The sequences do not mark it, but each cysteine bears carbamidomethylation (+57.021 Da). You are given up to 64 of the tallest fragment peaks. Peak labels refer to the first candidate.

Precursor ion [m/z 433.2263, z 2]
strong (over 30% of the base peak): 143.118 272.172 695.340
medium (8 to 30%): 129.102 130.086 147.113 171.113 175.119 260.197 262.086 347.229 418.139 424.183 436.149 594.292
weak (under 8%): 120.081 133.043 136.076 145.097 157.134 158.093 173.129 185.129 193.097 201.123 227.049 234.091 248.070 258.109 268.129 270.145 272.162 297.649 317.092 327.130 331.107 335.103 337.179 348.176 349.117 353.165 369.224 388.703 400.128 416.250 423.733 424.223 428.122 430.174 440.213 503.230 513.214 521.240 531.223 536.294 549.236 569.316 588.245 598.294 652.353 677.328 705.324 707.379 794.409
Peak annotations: {"y1-H2O": 129.10, "y1-NH3": 130.09, "immonium C(cam)": 133.04, "a2": 143.12, "y1": 147.11, "b2": 171.11, "int VT-CO": 173.13, "int VT": 201.12, "int TC-CO": 234.09, "int CS": 248.07, "y2": 260.20, "int TC": 262.09, "b3": 272.16, "y5++": 297.65, "int CSS-H2O": 317.09, "int TCS-H2O": 331.11, "int CSS": 335.10, "y3": 347.23, "y6++": 348.18, "int TCS": 349.12, "y7-H2O++": 388.70, "y4-H2O": 416.25, "precursor-H2O++": 424.22, "int TCSS": 436.15, "b6-H2O": 588.25, "y5": 594.29, "y6-H2O": 677.33, "y6": 695.34, "y7": 794.41}
Top candidate: AVTCSSIK, probability 0.99
Modified residues: only the fixed ones | Elemental formula: C35H64N10O13S | Calculated monoisotopic mass: 864.4375 Da | Precursor mass error: +0.6 ppm | Share of listed intensity explained: 66% | Backbone bonds with an ion: 6 of 7 | Protein: A-kinase anchor protein 13 (AKAP13, Q12802) | Position in protein: 931-938 | Protein's organism: Homo sapiens

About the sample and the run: The sample analysed here came from Homo sapiens. The sample: clinical group: histologically normal; time: adult; material: monocytes; extract: basic reversed-phase peptide fractionation; method: basic reversed-phase fractionation, LTQ Orbitrap Elite; fraction: 27. The proteins had been digested by trypsin. MS2 fragmentation method: HCD.